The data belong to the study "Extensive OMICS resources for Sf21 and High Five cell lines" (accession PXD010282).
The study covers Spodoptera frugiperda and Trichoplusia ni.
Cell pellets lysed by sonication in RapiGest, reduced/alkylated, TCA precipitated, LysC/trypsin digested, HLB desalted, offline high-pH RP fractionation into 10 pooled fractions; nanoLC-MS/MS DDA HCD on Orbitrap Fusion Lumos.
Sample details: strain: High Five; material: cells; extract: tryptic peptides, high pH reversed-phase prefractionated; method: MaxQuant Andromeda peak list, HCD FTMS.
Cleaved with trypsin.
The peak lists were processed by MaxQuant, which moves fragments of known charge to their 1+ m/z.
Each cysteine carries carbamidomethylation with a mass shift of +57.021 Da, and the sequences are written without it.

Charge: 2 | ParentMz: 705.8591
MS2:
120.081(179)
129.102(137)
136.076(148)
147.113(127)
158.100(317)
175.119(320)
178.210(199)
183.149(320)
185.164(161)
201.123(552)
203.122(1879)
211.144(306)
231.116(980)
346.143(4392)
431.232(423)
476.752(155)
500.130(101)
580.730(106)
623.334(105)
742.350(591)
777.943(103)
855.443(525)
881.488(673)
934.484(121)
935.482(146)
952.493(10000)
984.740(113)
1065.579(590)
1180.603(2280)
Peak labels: 136.076: Imm-Y, 175.119: y1, 183.149: int. IP-CO, 201.123: int. LS, 203.122: a2, 211.144: int. IP, 231.116: b2, 346.143: b3, 476.752: y8^2, 742.350: y6, 855.443: y7, 934.484: y8-H2O, 952.493: y8, 1065.579: y9, 1180.603: y10
Proposed peptides:
  MVDIPLSVSMYR, 99%
Modifications: none; Formula: C62H103N15O18S2; Monoisotopic mass: 1409.7047 Da; Precursor error: -0.7 ppm; Matched intensity: 89%; Backbone bonds with an ion: 6 of 11; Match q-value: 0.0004; Order not shown by the fragments: M1-V2, S7-Y11